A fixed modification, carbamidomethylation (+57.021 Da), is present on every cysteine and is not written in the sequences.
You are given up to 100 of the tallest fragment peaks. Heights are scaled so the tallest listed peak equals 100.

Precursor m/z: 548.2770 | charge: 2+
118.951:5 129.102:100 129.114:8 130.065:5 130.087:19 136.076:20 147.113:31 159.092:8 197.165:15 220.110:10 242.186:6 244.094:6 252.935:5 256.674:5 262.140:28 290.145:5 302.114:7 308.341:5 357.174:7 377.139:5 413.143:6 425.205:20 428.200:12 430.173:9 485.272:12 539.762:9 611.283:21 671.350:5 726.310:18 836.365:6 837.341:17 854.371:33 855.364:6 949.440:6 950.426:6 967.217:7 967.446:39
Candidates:
  KQVEWDYK | 65%
  KQVEWYDK | 25%
These differ by one swap of neighbours.
Precursor neutral mass: 1094.539 Da
Peak assignments for the leading candidate: y1 = 147.113 | y3 = 425.205 | y4 = 611.283 | y7 = 967.446 | b4 = 485.272 | b5 = 671.350 | b7 = 949.440 | y1-H2O = 129.102 | y1-NH3 = 130.087 | y7-NH3 = 950.426 | precursor-NH3²⁺ = 539.762 | internal QVE = 357.174 | immonium Y = 136.076 | immonium W = 159.092

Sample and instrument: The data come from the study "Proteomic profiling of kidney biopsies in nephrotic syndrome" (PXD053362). The sample was obtained from Homo sapiens. Sample conditions: material: laser-microdissected kidney biopsy tissue (FFPE); clinical group: idiopathic nephrotic syndrome. Proteolysis: trypsin. Fragmentation: HCD; instrument: Orbitrap Exploris 480.